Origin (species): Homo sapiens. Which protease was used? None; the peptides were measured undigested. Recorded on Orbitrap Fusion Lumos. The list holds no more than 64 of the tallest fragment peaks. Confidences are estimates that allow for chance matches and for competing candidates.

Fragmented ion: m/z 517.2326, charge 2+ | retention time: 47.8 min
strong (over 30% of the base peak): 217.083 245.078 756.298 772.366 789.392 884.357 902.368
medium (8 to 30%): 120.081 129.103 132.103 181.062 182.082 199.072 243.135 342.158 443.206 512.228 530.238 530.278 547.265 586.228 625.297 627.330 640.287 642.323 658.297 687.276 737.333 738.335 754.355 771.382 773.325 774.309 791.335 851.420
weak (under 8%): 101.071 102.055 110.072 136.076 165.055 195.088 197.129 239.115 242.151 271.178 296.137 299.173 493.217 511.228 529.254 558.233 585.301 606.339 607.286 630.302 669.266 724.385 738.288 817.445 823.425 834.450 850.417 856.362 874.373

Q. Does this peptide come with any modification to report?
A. Modifications to report: none.

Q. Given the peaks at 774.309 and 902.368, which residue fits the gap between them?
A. The two peaks differ by 128.059; this matches glutamine (Q), residue mass 128.059.

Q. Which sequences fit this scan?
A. DEFGHTSQL (99%)

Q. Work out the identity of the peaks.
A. 101.07: immonium Q; 102.06: immonium E; 110.07: immonium H; 120.08: immonium F; 132.10: y1; 195.09: internal GH; 217.08: a2; 239.12: internal HT; 242.15: y2-H2O; 243.14: y2-NH3; 245.08: b2; 296.14: internal GHT; 342.16: internal FGH; 443.21: internal FGHT; 558.23: a5; 585.30: y5; 586.23: b5; 625.30: y6-NH3; 642.32: y6; 669.27: b6-H2O; 687.28: b6; 756.30: b7-H2O; 771.38: y7-H2O; 772.37: y7-NH3; 774.31: b7; 789.39: y7; 874.37: a8; 884.36: b8-H2O; 902.37: b8

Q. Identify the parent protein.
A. Structural maintenance of chromosomes flexible hinge domain-containing protein 1 (SMCHD1, A6NHR9), residues 849 to 857.